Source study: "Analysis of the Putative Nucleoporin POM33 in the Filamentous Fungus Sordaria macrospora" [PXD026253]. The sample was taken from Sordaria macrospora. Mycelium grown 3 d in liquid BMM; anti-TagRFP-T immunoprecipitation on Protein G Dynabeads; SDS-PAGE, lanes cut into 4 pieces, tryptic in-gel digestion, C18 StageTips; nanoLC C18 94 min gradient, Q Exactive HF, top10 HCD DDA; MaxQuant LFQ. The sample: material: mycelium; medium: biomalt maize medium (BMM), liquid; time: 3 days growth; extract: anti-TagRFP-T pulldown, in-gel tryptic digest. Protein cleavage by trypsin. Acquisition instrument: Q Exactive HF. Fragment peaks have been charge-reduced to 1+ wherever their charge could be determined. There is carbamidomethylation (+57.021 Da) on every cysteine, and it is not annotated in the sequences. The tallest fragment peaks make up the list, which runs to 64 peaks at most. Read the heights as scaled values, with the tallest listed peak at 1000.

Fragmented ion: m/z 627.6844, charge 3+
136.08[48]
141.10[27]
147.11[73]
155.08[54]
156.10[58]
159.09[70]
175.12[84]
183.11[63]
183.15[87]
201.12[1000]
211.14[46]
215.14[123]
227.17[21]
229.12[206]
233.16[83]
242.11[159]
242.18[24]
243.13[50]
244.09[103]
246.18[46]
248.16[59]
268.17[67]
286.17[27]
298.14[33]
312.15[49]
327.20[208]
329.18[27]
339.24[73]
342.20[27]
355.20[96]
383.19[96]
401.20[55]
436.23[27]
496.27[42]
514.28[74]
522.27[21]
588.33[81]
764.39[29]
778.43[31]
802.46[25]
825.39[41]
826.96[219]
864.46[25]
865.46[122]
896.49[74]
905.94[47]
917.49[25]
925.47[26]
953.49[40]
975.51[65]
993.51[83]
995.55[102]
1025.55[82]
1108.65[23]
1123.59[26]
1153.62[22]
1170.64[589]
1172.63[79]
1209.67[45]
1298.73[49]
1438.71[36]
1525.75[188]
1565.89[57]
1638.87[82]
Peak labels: 175.12 = y(1); 896.49 = y(7); 995.55 = y(8); 1108.65 = y(9); 243.13 = b(2); 401.20 = b(4); 383.19 = b(4)-18; 1209.67 = b(12)-18; 215.14 = a(2)
Top hit: LETGSLATIVEIVDHKR
Confidence: fairly high
Matched intensity: 11%
Bond coverage: 6 of 16
Source protein: Large ribosomal subunit protein eL14 domain-containing protein (SMACR_01319, A0A8S8ZUU2)
Protein positions: 22-38
Precursor neutral mass: 1880.031 Da
Residues the ladder does not order: L1-E2, T3-G4, S5-T8, E11-K16